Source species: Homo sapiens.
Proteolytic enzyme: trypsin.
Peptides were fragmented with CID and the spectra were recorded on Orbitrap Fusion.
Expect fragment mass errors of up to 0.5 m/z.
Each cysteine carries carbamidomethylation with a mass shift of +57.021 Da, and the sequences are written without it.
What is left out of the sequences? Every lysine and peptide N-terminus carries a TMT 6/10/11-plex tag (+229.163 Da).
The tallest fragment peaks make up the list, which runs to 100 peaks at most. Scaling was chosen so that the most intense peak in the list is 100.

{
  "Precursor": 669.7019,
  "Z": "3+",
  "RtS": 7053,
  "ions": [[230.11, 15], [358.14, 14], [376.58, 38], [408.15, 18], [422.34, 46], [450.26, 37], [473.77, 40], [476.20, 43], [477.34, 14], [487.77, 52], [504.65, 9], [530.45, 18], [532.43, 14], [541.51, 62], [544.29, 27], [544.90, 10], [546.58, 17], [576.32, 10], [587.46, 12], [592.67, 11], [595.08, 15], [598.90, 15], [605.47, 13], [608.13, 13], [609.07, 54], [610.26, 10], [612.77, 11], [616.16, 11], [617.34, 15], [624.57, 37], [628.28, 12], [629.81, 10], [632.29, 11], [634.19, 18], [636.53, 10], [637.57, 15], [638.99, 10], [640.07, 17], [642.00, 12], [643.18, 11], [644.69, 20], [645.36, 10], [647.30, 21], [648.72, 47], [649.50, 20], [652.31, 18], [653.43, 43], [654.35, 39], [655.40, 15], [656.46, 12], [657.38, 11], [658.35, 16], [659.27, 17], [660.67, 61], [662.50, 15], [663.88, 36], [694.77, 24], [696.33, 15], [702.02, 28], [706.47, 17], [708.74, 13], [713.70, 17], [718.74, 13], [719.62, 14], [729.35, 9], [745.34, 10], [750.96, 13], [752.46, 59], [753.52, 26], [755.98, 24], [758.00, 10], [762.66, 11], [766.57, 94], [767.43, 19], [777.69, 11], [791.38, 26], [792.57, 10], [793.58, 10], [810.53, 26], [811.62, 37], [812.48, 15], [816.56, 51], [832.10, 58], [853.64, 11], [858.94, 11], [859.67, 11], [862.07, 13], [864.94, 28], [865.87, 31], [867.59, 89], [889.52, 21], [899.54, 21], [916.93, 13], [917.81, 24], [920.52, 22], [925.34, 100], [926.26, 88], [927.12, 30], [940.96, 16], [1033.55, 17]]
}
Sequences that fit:
1) KQQMLEWEMAVR - 99%
Modified residues: only the fixed ones
Formula: C83[13C]8H149N21[15N]2O23S2
Matched intensity: 26%
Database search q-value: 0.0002
Species: Homo sapiens
Precursor neutral mass: 2006.084 Da
Residues whose order the peaks leave open: none
Peak identities:
ion	m/z
b(8)++	766.57
b(10)++	867.59
b(9)++	832.10
b(6)++	609.07
b(4)++	487.77
b(3)++	422.34
y(4)	476.20
precursor-H2O+++	663.88
b(7)++ or y(11)-H2O++	702.02
y(6)	791.38
y(7)	920.52
y(8)	1033.55
y(4) 13C	477.34
y(5)	605.47
b(11)++	916.93
b(1)	587.46
y(6) 13C	792.57